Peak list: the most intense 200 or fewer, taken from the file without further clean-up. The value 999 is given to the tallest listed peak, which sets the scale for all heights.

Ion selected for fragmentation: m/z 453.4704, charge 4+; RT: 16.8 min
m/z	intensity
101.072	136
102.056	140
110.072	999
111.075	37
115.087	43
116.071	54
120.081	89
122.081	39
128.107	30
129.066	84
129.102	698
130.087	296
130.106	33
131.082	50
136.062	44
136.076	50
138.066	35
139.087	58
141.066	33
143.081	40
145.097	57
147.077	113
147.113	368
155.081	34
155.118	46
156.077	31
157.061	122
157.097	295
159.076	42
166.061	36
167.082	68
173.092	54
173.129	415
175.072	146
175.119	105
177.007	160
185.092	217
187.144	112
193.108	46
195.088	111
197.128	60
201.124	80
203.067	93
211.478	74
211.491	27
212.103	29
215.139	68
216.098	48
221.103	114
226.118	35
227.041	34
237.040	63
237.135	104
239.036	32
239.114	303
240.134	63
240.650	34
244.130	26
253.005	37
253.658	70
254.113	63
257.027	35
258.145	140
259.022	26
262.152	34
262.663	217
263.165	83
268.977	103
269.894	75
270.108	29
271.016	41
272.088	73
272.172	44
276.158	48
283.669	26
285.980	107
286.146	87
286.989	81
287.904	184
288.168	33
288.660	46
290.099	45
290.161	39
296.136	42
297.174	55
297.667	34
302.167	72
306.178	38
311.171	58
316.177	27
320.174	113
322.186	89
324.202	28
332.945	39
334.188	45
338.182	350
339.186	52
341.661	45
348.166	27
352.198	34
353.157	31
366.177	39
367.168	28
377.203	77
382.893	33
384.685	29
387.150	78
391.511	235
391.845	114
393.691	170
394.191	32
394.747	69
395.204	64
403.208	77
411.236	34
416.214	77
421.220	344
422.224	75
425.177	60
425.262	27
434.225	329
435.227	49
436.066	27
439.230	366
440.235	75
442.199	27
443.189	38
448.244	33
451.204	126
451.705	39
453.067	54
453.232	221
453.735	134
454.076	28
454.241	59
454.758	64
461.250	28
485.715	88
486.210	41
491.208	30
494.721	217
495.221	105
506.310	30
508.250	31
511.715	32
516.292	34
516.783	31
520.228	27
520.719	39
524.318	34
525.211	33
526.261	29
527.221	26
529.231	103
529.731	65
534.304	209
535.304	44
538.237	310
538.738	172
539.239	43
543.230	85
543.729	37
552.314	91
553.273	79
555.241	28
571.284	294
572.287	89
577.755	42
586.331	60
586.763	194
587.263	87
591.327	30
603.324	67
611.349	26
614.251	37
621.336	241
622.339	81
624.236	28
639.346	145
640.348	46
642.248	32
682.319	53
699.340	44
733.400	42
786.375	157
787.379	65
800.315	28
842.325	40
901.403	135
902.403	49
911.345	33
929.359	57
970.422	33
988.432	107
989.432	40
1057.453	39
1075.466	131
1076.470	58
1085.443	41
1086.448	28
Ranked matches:
* TVHTLSPSSDSQHGTEK (99%)
Modified residues: none
Chemical formula: C74H119N23O30
Error: +1.8 ppm
Neutral mass: 1809.852 Da
Interpreted peaks: imm. H (110.072) | y1-18 (129.102) | a2 (173.129) | y1 (147.113) | b4 (439.230) | b3 (338.182) | b4-18 (421.220) | y4 (434.225) | y10^2+ (538.237) | internal HT (239.114) | y1-17 (130.087) | internal SP-28 (157.097) | y5 (571.284) | b6-18 (621.336) | y11^3+ (391.511) | y9^2+ (494.721) | internal SP (185.092) | b5-18 (534.304) | y11^2+ (586.763) | y10^2+ iso1 (538.738) | y7^2+ (393.691) | y7 (786.375) | internal SS (175.072) | b6 (639.346) | imm. E (102.056) | y2-18 (258.145) | imm. Q (101.072) | y8 (901.403) | y10 (1075.466) | y8^2+ (451.204) | internal SS-18 (157.061) | y11^3+ iso1 (391.845) | internal HT-18 (221.103) | b6^2+ (320.174) | internal SS-28 (147.077) | internal TL-28 (187.144) | internal HG (195.088) | y9 (988.432) | y9^2+ iso1 (495.221) | internal VH (237.135) | y10-18^2+ (529.231) | internal SD (203.067) | b5 (552.314) | y5 iso1 (572.287) | y9-18^2+ (485.715) | y11^2+ iso1 (587.263) | y5^2+ (286.146) | b6-18 iso1 (622.339) | b2 (201.124) | y5-18 (553.273) | internal PSSD (387.150) | y3 (377.203) | y4-18 (416.214) | b4-18 iso1 (422.224) | b4 iso1 (440.235) | internal SSD-18 (272.088) | internal TL (215.139) | internal SP-18 (167.082) | y10-18^2+ iso1 (529.731) | y7 iso1 (787.379) | internal TL-18 (197.128) | internal HGTE (425.177) | b6-18^2+ (311.171) | y10 iso1 (1076.470) | y6-17 (682.319) | b3 iso1 (339.186) | internal GT-28 (131.082) | y8 iso1 (902.403) | y4 iso1 (435.227) | internal SQ (216.098) | y2 (276.158) | b6 iso1 (640.348) | internal HTL-18 (334.188) | internal SSD (290.099) | y6-17^2+ (341.661) | y6 (699.340) | b5-18 iso1 (535.304) | y10^2+ iso2 (539.239) | internal HGT (296.136) | y11-18^2+ (577.755) | internal GT (159.076) | y9-17^2+ (486.210) | y9 iso1 (989.432) | y10-18 (1057.453) | y8^2+ iso1 (451.705) | imm. H iso1 (111.075) | a4 (411.236) | internal HTL (352.198) | a5 (524.318) | y1-18 iso1 (130.106) | y9-18 (970.422) | internal GT-18 (141.066) | y7^2+ iso1 (394.191) | internal SQH (353.157) | y7-18^2+ (384.685) | y8-18^2+ (442.199) | a6 (611.349)

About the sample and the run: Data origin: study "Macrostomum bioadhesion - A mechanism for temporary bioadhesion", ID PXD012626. The sample comes from Macrostomum lignano. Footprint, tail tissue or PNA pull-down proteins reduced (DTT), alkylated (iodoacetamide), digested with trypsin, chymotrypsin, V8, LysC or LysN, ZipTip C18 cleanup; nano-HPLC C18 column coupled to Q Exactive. Conditions of this sample: strain: DV1. Proteolysis: trypsin. Note that the data were acquired on Q Exactive with HCD fragmentation.